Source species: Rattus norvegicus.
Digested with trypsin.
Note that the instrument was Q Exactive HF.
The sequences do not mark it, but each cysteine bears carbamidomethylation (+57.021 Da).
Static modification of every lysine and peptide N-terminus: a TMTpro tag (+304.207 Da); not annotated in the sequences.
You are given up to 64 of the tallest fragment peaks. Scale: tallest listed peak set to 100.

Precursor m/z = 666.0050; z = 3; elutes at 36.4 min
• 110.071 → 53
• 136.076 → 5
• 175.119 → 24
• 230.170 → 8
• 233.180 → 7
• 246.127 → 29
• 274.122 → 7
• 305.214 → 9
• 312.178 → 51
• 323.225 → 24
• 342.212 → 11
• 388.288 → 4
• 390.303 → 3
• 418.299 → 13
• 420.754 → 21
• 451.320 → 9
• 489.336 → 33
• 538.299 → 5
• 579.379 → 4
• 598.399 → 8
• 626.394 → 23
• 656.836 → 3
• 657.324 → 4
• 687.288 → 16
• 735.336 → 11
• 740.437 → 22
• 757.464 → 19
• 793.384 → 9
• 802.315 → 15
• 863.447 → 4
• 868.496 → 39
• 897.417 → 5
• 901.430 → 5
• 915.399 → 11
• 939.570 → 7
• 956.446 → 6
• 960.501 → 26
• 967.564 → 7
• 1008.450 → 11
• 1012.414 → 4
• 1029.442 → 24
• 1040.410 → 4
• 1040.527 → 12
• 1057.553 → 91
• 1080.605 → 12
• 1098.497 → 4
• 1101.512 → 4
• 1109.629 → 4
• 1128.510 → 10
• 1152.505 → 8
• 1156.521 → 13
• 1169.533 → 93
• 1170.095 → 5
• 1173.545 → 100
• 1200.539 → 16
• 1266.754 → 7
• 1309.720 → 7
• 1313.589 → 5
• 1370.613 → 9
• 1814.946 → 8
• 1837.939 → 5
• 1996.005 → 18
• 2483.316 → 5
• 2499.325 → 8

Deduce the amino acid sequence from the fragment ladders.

The neutral mass is 1994.993 Da for the 3+ precursor at m/z 666.0050.

Reading from the C-terminal end, the y series starts at water plus a proton (19.018):
y1 175.119: +156.101 = R
y2 312.178: +137.059 = H
y 687.288: +375.110 = a gap (residues unknown)
y 802.315: +115.027 = D
y 915.399: +113.084 = L/I
y 1029.442: +114.043 = N
y 1128.510: +99.068 = V
y 1313.589: +185.079 = a gap, perhaps A + N, or G + Q
y 1370.613: +57.024 = G
Interval from the last y ion to the full peptide (MH+): 625.39 = a gap (residues unknown)

With a proton (1.007) as the starting point, the b ladder from the N-terminus reads:
b1 418.299: +417.292 = L/I with the terminal +304.21
b2 489.336: +71.037 = A
b3 626.394: +137.058 = H
b 740.437: +114.043 = maybe N, or G + G
b 868.496: +128.059 = Q
b 967.564: +99.068 = V
b 1309.720: +342.156 = a gap (residues unknown)

b 740.437 plus y 1313.589 differs from the neutral mass plus two protons by 57.02 = G

From these steps alone: LAHGGQVNLD{375.110}HR. L = Leu or Ile.

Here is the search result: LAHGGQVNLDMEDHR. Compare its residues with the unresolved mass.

Gap 375.110 -> MED (375.110)
Peptide mass: 1994.992 Da (calculated).

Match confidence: 0.99
Identified fragments: 175.119 y1, 312.178 y2, 687.288 y5, 802.315 y6, 915.399 y7, 1029.442 y8, 1128.510 y9, 1313.589 y11, 1370.613 y12, 418.299 b1, 489.336 b2, 626.394 b3, 342.212 b4^2, 740.437 b5, 868.496 b6, 967.564 b7, 1309.720 b10, 1012.414 y8-NH3, 390.303 a1, 598.399 a3, 939.570 a7, 1996.005 p, 110.071 imm. H, 305.214 cleaved tag